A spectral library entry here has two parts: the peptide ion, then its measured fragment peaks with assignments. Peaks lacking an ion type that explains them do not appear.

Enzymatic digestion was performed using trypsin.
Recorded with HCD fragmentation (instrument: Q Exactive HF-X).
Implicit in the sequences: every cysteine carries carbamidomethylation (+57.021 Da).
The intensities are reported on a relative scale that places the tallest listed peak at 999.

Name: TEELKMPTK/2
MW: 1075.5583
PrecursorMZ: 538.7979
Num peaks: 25
102.057 107 imm E
104.055 59 imm M
129.104 999 y(1)-H2O
130.088 287 y(1)-NH3
147.115 477 y(1)
203.106 867 a(2)
231.101 767 b(2)
248.164 107 y(2)
327.209 72 y(3)-H2O
345.218 533 y(3)
360.145 366 b(3)
414.743 193 y(7)-H2O²⁺
423.748 78 y(7)²⁺
458.252 59 y(4)-H2O
473.228 68 b(4)
476.260 318 y(4)
479.264 149 y(8)-H2O²⁺
488.267 144 y(8)²⁺
502.279 143 internal ELKM
604.355 215 y(5)
717.444 322 y(6)
732.370 126 b(6)
828.471 97 y(7)-H2O
829.460 59 y(7)-NH3
846.487 520 y(7)
Certainty: fairly confident

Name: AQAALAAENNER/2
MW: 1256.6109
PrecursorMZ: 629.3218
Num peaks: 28
101.073 64 imm Q
143.083 45 internal AA
157.136 60 internal AL-CO
172.110 63 a(2)
175.121 155 y(1)
183.079 326 b(2)-NH3
185.131 44 internal AL
200.106 939 b(2)
254.117 55 b(3)-NH3
256.169 181 internal AAL
271.144 718 b(3)
314.186 83 a(4)
325.155 122 b(4)-NH3
327.206 86 internal AALA
342.182 290 b(4)
384.229 62 internal QAAL
427.274 58 a(5)
438.240 83 b(5)-NH3
455.268 74 b(5)
526.307 34 b(6)
532.255 186 y(4)
584.800 45 y(11)-H2O²⁺
661.300 214 y(5)
732.338 651 y(6)
803.375 999 y(7)
916.459 508 y(8)
987.499 391 y(9)
1058.537 608 y(10)
Certainty: confident